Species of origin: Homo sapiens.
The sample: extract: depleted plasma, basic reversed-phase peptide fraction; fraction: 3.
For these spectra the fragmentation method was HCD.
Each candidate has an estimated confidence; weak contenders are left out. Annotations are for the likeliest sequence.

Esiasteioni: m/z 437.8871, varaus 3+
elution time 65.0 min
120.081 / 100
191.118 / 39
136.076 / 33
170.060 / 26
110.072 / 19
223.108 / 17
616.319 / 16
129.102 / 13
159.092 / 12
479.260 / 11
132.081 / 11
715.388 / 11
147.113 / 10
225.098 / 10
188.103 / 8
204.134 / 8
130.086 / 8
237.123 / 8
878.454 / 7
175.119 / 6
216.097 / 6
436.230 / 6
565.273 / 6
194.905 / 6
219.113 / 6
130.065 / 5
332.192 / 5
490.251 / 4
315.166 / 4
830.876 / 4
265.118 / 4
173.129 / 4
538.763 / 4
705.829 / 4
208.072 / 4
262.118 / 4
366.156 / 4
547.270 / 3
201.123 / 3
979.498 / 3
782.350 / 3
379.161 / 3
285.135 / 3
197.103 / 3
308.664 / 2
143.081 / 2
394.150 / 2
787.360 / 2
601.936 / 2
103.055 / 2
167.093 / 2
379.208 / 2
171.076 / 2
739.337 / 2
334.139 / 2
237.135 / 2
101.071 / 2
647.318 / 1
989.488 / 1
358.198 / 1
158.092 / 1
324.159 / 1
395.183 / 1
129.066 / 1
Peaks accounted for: imm(F) (120.08), a2 (191.12), imm(Y) (136.08), imm(H) (110.07), y5 (616.32), y1-H2O (129.10), y4 (479.26), y6 (715.39), y1 (147.11), internal NT-CO (188.10), y2 (204.13), y1-NH3 (130.09), internal TY-CO (237.12), y7 (878.45), internal NT (216.10), b2 (219.11), y3 (332.19), y8²⁺ (490.25), y3-NH3 (315.17), internal TY (265.12), y9-NH3²⁺ (538.76), internal FN (262.12), y9²⁺ (547.27), y8 (979.50), internal NTY (379.16), internal HF (285.14), y5²⁺ (308.66), internal VH (237.14), imm(Q) (101.07), y6²⁺ (358.20)
Call: AFNTYVHFQGK - 99%
Modified residues: none; Elemental formula: C62H86N16O16; Precursor mass error: -1.0 ppm; Explained intensity: 68%; Species: Homo sapiens; Precursor neutral mass: 1310.639 Da; Residues whose order the peaks leave open: A1-F2